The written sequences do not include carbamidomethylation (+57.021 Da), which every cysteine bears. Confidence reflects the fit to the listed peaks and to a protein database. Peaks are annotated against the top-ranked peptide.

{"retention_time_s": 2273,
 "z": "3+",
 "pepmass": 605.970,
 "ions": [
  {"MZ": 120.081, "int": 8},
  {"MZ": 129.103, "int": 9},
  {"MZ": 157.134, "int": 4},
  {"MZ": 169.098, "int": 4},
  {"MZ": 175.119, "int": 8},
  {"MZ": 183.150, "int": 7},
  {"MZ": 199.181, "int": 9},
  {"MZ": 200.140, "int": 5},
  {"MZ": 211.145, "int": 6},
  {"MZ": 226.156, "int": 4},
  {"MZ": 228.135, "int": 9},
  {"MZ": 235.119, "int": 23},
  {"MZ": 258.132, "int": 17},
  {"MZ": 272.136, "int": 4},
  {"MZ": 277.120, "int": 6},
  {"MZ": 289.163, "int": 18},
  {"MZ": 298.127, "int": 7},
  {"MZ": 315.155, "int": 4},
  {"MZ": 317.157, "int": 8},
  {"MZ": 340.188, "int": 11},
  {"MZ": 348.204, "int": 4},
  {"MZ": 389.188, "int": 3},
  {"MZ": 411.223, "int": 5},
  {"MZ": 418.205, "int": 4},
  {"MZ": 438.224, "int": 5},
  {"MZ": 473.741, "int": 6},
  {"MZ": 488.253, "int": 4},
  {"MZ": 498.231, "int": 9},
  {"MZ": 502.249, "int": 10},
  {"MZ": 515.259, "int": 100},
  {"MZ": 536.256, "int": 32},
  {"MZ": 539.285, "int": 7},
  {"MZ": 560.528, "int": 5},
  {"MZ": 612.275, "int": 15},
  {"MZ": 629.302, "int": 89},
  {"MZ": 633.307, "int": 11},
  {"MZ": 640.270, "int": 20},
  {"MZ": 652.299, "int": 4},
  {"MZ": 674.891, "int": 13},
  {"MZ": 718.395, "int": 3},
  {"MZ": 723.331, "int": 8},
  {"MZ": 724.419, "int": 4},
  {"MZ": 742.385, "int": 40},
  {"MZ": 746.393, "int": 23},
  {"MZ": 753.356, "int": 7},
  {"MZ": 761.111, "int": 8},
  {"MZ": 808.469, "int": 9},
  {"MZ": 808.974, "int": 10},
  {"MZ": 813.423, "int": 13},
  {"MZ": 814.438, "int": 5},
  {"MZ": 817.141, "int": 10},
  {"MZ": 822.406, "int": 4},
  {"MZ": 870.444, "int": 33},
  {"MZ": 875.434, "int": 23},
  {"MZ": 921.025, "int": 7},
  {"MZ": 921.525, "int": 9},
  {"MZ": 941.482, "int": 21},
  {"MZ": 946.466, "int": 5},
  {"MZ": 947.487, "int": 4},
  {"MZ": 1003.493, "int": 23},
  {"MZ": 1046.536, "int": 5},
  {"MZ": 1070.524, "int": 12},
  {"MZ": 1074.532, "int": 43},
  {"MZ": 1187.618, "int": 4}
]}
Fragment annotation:
y1 +R 175.12
y2 +N 289.16
y3 +E 418.21
y4 +P 515.26
y4^2 258.13
y5 +N 629.30
y5^2 315.16
y6 +I 742.39
y7 +A 813.42
y8 +G 870.44
y9 +A 941.48
y10 +E 1070.52
b3 +KEM 389.19
b4 +F 536.26
b5 +P 633.31
b5^2 317.16
b6 +I 746.39
b7 +E 875.43
b7^2 438.22
b8 +A 946.47
b8^2 473.74
b9 +G 1003.49
b9^2 502.25
b10 +A 1074.53
b11 +I 1187.62
y2-17 272.14
y4-17 498.23
y5-17 612.28
a6 718.40
a10 1046.54
internal PI-28 183.15
internal IN-28 200.14
internal PI 211.15
internal IN 228.14
internal PIE 340.19
internal PIEA 411.22
internal PIEAGA 539.29
imm(F) 120.08
Putative peptide: KEMFPIEAGAINPENR
Chance of being right: 90%
Calculated monoisotopic mass: 1814.8985 Da
Stretches of unproven order: K1-M3

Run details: Taxonomy: Homo sapiens. How were the ions fragmented? By HCD.